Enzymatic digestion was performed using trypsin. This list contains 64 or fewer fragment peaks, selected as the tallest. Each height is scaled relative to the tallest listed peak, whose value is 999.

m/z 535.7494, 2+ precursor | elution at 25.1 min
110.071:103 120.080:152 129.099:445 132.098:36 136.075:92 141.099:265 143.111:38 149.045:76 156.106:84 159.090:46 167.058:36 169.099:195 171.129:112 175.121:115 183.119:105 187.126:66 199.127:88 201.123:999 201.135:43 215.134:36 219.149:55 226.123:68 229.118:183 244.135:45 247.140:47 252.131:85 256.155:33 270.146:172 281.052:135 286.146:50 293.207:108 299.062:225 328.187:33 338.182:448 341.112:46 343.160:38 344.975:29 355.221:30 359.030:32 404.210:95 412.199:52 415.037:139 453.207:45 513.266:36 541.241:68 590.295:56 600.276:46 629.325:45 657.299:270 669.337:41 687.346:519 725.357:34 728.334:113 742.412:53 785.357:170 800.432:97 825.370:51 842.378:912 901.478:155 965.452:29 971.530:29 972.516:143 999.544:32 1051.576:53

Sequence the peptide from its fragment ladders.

Charge 2+ and m/z 535.7494 put the neutral mass of the precursor at 1069.484 Da.

y series, C-terminal residue first, counted from water plus a proton (19.018):
y1 175.121: +156.103 = R
y2 338.182: +163.061 = Y
y3 453.207: +115.025 = D
y4 600.276: +147.069 = F
y5 657.299: +57.023 = G
y6 728.334: +71.035 = A
y7 785.357: +57.023 = G
y8 842.378: +57.021 = G
Step from the final y ion to the whole peptide (MH+): 228.11 = tentatively D + L/I, or E + V, order unknown

Take a proton (1.007) as the start and read the b series from the N-terminus:
b2 229.118: +228.111 = tentatively D + L/I, or E + V, or M + P, order unknown
b(n) 343.160: +114.042 = maybe N, or G + G

Result: <228.111>GGAGFDYR, incomplete where a mass is shown.

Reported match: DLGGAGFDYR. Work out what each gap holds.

- DL: calculated 228.111, observed 228.111
Calculated mass 1069.483 Da; observed 1069.484 Da.

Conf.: 0.99
Matched peaks:
175.121: y_1
338.182: y_2
453.207: y_3
600.276: y_4
657.299: y_5
728.334: y_6
785.357: y_7
842.378: y_8
229.118: b_2
343.160: b_4
201.123: a_2
120.080: imm F
136.075: imm Y